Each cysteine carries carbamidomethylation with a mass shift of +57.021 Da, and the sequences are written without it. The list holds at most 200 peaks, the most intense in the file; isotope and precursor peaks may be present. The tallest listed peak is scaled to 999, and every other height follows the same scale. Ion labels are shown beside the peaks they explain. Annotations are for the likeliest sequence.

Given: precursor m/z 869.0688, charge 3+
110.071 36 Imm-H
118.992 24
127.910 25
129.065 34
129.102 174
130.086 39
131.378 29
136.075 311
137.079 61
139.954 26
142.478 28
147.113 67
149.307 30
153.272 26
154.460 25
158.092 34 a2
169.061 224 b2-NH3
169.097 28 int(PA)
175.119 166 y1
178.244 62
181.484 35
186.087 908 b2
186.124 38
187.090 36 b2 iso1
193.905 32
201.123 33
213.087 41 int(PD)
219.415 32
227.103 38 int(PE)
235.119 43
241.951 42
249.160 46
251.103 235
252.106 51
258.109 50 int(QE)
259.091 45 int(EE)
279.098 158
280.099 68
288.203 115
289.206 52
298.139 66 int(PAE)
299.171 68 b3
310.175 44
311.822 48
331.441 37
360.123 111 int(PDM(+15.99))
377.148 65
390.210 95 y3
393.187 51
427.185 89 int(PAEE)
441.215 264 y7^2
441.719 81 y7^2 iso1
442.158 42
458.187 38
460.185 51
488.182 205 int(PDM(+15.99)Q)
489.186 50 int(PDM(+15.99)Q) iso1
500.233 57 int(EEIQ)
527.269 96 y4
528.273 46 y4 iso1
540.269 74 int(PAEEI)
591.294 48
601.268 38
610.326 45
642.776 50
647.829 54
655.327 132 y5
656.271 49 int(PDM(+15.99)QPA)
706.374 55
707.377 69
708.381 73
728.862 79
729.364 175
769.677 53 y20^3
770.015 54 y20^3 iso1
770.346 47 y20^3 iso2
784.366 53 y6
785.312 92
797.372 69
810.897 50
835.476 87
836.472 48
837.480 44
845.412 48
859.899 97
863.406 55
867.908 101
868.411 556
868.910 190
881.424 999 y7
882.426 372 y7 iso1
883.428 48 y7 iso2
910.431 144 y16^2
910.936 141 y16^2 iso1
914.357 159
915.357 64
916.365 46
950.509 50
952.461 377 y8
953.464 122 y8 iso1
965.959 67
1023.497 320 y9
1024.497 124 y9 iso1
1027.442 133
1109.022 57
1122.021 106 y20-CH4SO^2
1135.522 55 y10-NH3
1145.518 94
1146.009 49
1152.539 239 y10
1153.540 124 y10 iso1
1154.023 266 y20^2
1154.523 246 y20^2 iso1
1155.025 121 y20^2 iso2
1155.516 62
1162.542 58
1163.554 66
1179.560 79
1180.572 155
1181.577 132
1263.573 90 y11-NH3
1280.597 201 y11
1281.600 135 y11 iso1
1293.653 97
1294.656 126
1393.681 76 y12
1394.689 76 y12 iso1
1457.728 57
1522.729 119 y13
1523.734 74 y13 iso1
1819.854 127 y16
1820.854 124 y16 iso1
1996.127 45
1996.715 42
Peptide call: GQIPDM(+15.99)QPAEEIQEAAPEQHSQR, probability 0.99
Formula: C107H169N33O41S; From protein: Protein translocase subunit SecA (secA, A0A0T7APW0); Taxon: Prevotella intermedia; Neutral mass: 2604.185 Da; Stretches of unproven order: G1-Q2, P4-Q7, P8-E10, S21-Q22

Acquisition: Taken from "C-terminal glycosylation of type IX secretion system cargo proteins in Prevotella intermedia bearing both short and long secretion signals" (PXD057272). The biological material was derived from Prevotella intermedia ATCC 25611 = DSM 20706. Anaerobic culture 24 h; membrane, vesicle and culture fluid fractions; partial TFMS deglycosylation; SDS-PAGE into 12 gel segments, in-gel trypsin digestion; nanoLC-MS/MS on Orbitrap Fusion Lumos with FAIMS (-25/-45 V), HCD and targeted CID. Sample conditions: strain: ATCC 25611; medium: brain-heart infusion and tryptic soy broth with hemin, vitamin K and cysteine; time: 24 h growth. Proteins were proteolysed with trypsin. Note that the instrument was Orbitrap Fusion Lumos.